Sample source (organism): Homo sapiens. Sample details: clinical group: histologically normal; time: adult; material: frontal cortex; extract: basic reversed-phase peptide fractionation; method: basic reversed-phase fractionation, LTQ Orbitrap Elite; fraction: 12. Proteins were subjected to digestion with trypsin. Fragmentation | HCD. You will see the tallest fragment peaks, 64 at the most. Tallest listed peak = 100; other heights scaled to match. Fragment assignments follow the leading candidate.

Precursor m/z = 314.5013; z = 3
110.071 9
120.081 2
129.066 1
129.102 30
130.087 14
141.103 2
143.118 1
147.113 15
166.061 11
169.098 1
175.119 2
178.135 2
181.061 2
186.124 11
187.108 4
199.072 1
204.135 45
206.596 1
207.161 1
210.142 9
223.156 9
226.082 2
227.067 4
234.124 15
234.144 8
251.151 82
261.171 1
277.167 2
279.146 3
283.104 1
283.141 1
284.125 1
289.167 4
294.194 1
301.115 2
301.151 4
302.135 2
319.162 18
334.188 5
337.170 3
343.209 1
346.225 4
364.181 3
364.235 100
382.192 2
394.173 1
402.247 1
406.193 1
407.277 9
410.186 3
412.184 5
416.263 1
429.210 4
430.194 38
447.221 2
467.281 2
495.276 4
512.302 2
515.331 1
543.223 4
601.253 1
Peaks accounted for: 147.113 y1; 204.135 y2; 319.162 y3; 447.221 y4; 251.151 b2; 364.235 b3; 495.276 b4; 129.102 y1-H2O; 130.087 y1-NH3; 186.124 y2-H2O; 187.108 y2-NH3; 301.151 y3-H2O; 302.135 y3-NH3; 429.210 y4-H2O; 430.194 y4-NH3; 406.193 y7-NH3²⁺; 346.225 b3-H2O; 223.156 a2; 467.281 a4; 301.115 int. QN(deam)G; 382.192 int. HLM; 110.071 Imm-H
Match: IHLMQN(deam)GK (0.99)
Modified residues: deamidation on N6
Matched intensity: 76%
Cleavages seen: 6 of 7